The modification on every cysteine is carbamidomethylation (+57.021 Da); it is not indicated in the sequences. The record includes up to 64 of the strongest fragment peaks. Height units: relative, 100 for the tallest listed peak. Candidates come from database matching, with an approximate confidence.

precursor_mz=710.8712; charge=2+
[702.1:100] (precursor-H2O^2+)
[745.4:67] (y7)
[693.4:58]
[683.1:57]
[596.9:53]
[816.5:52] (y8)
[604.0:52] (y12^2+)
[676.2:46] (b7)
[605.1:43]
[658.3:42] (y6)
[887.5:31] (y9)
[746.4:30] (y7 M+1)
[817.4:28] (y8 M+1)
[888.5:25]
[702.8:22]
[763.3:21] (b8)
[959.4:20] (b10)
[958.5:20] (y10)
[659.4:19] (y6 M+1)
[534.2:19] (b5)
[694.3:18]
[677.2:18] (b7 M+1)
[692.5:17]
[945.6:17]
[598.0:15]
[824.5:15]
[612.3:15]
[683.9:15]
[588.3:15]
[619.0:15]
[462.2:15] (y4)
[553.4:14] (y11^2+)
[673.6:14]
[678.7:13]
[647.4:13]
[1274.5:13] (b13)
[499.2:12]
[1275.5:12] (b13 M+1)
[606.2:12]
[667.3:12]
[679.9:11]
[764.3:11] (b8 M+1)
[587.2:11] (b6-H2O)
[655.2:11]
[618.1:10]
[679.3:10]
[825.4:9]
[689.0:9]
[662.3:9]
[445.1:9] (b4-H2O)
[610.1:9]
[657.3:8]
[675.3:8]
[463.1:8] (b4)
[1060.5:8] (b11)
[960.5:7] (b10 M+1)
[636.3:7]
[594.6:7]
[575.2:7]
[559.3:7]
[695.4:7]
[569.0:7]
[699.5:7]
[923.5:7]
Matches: {"DVTM(+15.99)AAASPVTLTK": "99%"}
Molecular formula: C60H105N15O22S
Calculated mass: 1419.7279 Da
Mass error: -0.1 ppm
Matched intensity: 52%
Bonds covered: 10 of 13
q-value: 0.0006
Peptide ends: one end was not made by the enzyme
Residues the ladder does not order: D1-V2, P9-V10, L12-T13

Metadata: Conditions of this sample: run type: standard; material: synthetic tryptic peptide pool. MS instrument: Orbitrap Fusion ETD | fragmentation: CID. Fragment m/z values are accurate only to about 0.5. The peptides are synthetic standards.